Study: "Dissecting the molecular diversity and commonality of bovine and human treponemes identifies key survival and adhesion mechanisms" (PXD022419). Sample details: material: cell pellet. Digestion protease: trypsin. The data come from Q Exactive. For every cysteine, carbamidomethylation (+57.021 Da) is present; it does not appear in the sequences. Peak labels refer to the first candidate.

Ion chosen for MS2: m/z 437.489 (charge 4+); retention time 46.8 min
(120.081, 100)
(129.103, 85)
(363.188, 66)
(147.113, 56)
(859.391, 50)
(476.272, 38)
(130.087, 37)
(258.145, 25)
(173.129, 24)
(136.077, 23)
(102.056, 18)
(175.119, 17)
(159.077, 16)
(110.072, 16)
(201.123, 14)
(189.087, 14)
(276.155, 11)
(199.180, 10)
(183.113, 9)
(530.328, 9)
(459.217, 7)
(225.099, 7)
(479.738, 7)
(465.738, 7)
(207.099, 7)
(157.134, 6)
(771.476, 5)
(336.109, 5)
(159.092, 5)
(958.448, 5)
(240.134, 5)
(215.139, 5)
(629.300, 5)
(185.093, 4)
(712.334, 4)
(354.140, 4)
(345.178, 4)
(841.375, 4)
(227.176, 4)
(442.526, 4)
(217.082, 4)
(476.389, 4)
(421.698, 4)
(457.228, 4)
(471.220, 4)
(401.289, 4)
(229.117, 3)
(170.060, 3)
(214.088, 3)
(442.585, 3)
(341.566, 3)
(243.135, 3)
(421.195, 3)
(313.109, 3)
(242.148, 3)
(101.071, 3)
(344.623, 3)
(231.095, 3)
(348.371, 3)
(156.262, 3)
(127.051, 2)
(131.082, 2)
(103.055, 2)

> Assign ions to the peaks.
  147.11 y1
  276.16 y2
  363.19 y3
  476.27 y4
  629.30 b5
  859.39 b7
  958.45 b8
  479.74 b8++
  129.10 y1-H2O
  130.09 y1-NH3
  258.15 y2-H2O
  345.18 y3-H2O
  771.48 y7-H2O
  712.33 b6-H2O
  841.38 b7-H2O
  421.20 b7-H2O++
  471.22 b8-NH3++
  173.13 internal LS-CO
  183.11 internal LS-H2O
  189.09 internal SE-CO
  199.18 internal LI-CO
  201.12 internal LS
  217.08 internal SE
  225.10 internal SH
  227.18 internal LI
  229.12 internal EV
  354.14 internal SHE
  102.06 E immonium
  110.07 H immonium
  120.08 F immonium

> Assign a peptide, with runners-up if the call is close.
- FKSHETEVLSLISEK | 0.99